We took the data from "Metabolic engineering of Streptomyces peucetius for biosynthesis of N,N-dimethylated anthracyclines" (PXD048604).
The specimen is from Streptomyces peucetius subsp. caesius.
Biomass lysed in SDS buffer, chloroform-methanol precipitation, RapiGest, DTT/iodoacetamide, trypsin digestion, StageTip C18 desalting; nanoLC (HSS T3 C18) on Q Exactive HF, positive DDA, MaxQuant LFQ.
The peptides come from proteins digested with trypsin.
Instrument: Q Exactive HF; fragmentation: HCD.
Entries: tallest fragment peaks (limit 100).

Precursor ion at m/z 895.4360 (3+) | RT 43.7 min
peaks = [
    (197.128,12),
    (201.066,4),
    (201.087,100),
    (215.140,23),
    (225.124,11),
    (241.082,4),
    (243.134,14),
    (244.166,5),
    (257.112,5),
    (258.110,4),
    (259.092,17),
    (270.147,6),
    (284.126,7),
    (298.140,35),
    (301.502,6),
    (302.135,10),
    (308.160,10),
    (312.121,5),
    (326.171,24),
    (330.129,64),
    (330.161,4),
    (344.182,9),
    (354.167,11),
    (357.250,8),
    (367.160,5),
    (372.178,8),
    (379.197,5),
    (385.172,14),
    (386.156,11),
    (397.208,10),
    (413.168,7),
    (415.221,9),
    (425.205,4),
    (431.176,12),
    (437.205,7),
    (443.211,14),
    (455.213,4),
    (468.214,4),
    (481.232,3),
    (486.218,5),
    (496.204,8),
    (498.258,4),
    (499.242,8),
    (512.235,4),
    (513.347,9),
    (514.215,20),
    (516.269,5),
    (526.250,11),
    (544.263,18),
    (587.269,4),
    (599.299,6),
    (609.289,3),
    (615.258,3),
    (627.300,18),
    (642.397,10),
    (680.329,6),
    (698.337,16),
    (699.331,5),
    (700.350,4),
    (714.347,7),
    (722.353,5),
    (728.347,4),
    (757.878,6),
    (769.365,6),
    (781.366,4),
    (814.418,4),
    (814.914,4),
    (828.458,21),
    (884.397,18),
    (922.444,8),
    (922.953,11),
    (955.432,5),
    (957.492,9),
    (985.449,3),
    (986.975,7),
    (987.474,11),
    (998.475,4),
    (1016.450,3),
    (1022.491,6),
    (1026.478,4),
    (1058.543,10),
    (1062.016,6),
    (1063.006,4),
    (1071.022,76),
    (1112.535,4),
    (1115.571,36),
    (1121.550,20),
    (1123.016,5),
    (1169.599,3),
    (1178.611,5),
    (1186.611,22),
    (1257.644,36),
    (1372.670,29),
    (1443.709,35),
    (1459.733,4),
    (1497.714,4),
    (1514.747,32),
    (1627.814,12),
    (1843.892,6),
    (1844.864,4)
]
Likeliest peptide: AEELTPAESELAADAAGTEGEERPIK (prob. 99%)
Mods: none; Elemental formula: C112H182N30O46; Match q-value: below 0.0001; Neutral mass: 2683.286 Da; Order taken from the database: A1-E2, S9-E10, G20-E21, P24-K26
Fragment annotation:
201.087  b2
1071.022  y21++
330.129  b3
1115.571  y10
1257.644  y12
1443.709  y14
298.140  PAE internal
1514.747  y15
1372.670  y13
326.171  ELT-H2O internal
215.140  LT internal
1186.611  y11
828.458  y7
1121.550  y22++
514.215  PAESE internal
627.300  PAESEL internal
544.263  b5
259.092  EE internal
443.211  b4
243.134  EL internal
385.172  PAES internal
197.128  LT-H2O internal
1627.814  y16
225.124  EL-H2O internal
987.474  y19++ isotope
526.250  b5-H2O
354.167  EEL-H2O internal
922.953  y18++ isotope
302.135  a3
1058.543  y9
642.397  y5
513.347  y4
415.221  a4
957.492  y8
344.182  ELT internal
922.444  y18++
372.178  EEL internal
357.250  y3
986.975  y19++
757.878  y15++
1062.016  y21-H2O++
270.147  TPA internal
1022.491  y20++
1843.892  y18
722.353  y14++
516.269  a5
312.121  b3-H2O
814.914  y16++ isotope
1112.535  y22-H2O++
814.418  y16++
241.082  EE-H2O internal
1497.714  y15-NH3
425.205  b4-H2O
258.110  AAD internal
1169.599  y11-NH3